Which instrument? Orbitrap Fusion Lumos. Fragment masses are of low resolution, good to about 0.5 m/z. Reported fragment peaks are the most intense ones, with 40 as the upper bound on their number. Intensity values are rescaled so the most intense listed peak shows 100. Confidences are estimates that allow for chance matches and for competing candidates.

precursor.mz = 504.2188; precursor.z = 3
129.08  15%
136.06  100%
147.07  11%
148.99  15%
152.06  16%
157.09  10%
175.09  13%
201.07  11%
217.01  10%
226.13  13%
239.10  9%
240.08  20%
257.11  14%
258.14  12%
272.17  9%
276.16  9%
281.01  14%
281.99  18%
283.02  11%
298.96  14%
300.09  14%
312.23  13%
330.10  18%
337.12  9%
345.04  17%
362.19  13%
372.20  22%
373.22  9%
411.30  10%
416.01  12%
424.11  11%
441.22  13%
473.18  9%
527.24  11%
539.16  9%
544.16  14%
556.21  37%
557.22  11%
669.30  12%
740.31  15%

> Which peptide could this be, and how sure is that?
SEQQAEALDS(+79.97)PQK, confident

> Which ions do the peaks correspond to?
147.07,y1
372.20,y3
539.16,y4
217.01,b2
345.04,b3
473.18,b4
544.16,b5
337.12,b6++
257.11,y2-H2O
441.22,y4-H3PO4
556.21,y5-H3PO4
669.30,y6-H3PO4
740.31,y7-H3PO4
527.24,b5-NH3
557.22,y5-H3PO4 isotope